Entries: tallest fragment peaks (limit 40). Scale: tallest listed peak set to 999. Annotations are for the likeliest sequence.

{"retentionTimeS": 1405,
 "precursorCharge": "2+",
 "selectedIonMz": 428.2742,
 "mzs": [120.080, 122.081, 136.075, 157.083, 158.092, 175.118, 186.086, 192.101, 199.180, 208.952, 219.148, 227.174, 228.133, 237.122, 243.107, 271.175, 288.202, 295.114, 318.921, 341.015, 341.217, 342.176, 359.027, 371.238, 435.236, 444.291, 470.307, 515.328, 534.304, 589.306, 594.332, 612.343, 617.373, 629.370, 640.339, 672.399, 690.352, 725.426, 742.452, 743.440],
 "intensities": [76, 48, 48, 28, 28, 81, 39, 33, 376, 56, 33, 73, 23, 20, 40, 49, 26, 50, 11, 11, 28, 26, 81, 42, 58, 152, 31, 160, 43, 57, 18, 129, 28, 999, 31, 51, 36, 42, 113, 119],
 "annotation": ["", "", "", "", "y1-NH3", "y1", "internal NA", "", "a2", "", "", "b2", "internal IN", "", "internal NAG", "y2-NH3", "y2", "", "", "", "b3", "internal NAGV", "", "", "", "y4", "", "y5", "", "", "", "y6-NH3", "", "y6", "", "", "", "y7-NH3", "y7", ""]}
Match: LINAGVLR
Estimated probability: 0.99
Molecular formula: C38H70N12O10; Calculated monoisotopic mass: 854.5338 Da; Precursor error: +0.1 ppm; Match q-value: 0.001; From protein: Stress-induced protein sti1 (SS50377_16779, V6LGQ7); Residues: 571-578

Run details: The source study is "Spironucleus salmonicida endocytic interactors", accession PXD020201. Material from Spironucleus salmonicida was analysed. Experimental condition: extract: native anti-HA co-immunoprecipitation eluate. The peptides result from digestion with trypsin. Spectrometer: Orbitrap Fusion Lumos.